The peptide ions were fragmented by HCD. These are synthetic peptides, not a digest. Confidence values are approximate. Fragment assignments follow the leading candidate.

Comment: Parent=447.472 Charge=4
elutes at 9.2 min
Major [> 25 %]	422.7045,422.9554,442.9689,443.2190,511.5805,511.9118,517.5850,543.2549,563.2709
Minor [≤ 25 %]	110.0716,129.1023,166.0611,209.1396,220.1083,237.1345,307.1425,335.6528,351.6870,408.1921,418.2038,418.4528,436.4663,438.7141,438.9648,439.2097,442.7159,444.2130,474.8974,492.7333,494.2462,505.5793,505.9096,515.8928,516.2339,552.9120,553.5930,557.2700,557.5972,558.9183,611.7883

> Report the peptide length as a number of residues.
15 residues.

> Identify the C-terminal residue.
Lysine [K].

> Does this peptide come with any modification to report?
Yes, the peptide is modified: carbamidomethylation on C14.

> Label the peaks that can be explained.
307.14 y2 +C(+57.02)K
335.65 y5²⁺ +PHE
492.73 y8²⁺ +GEK
543.25 y9²⁺ +T
611.79 y10²⁺ +H
408.19 y10³⁺
474.90 y12³⁺ +SI
517.59 y13³⁺ +Q
563.27 y14³⁺ +H
422.70 y14⁴⁺
237.13 b2 +VH
351.69 b6²⁺
494.25 b13³⁺
129.10 y1-H2O
209.14 a2
442.97 precursor-H2O⁴⁺
443.22 precursor-NH3⁴⁺
110.07 H immonium
422.96 y14⁴⁺ 13C

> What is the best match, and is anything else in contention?
VHQSIHTGEKPHEC(+57.02)K
Confidence: very strong